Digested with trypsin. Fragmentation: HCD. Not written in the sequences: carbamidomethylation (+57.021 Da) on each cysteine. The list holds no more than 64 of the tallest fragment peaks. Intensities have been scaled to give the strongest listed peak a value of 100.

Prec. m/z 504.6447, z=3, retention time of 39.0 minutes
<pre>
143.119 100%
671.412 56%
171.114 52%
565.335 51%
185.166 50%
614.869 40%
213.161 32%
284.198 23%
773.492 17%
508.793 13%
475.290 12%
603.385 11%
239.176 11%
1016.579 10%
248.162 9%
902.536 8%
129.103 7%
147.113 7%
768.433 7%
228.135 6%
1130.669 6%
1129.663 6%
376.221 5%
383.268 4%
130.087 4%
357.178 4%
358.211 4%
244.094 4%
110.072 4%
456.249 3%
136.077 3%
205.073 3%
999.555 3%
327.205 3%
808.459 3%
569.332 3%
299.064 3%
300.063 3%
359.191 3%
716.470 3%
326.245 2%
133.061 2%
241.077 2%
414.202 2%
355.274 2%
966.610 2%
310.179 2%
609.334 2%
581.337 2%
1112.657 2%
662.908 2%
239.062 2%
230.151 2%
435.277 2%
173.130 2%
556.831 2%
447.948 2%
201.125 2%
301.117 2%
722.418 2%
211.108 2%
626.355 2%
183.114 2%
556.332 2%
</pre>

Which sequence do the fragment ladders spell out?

Precursor neutral mass is 1510.912 Da (m/z 504.6447, charge state 3+).

y ladder, starting at 19.018 for water plus a proton, read from the C-terminus:
y1 147.113: +128.095 = K
y2 248.162: +101.049 = T
y3 376.221: +128.059 = Q
y4 475.290: +99.069 = V
y5 603.385: +128.095 = K
y6 716.470: +113.085 = L/I
y7 773.492: +57.022 = G
y8 902.536: +129.044 = E
y9 1016.579: +114.043 = N
y10 1129.663: +113.084 = L/I
Whole peptide (MH+) minus the last y ion: 382.26 = a gap that this step does not resolve

The b-ion series, read from the N-terminus, with a start of 1.007 (one proton):
b2 171.114: +170.107 = possibly A + V, or G + L/I
b3 284.198: +113.084 = L/I
b4 383.268: +99.070 = V

Reading, N- to C-terminus: [gap 170.107]LVLNEGLKVQTK (unresolved stretches are given as masses). L = Leu or Ile.

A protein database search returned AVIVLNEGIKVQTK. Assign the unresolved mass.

Gap 170.107 -> AV (170.106)
Whole peptide: calculated 1510.908 Da, measured 1510.912.

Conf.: very strong, 99%
Assigned peaks: 129.10 y1-18, 130.09 y1-17, 143.12 a2, 147.11 y1, 171.11 b2, 185.17 int VI-28, 213.16 int VI, 228.14 int LN, 230.15 y2-18, 244.09 int NE, 248.16 y2, 284.20 b3, 301.12 int NEG, 326.25 int IVL, 327.21 int VLN, 355.27 a4, 357.18 int LNE, 358.21 y3-18, 359.19 y3-17, 376.22 y3, 383.27 b4, 414.20 int LNEG, 456.25 int VLNE, 475.29 y4, 508.79 y9^2+, 556.33 y10-18^2+, 556.83 y10-18^2+ 13C, 565.34 y10^2+, 603.39 y5, 614.87 y11^2+, 671.41 y12^2+, 716.47 y6, 722.42 b7-17, 773.49 y7, 902.54 y8, 999.56 y9-17, 1016.58 y9, 1129.66 y10, 1130.67 y10 13C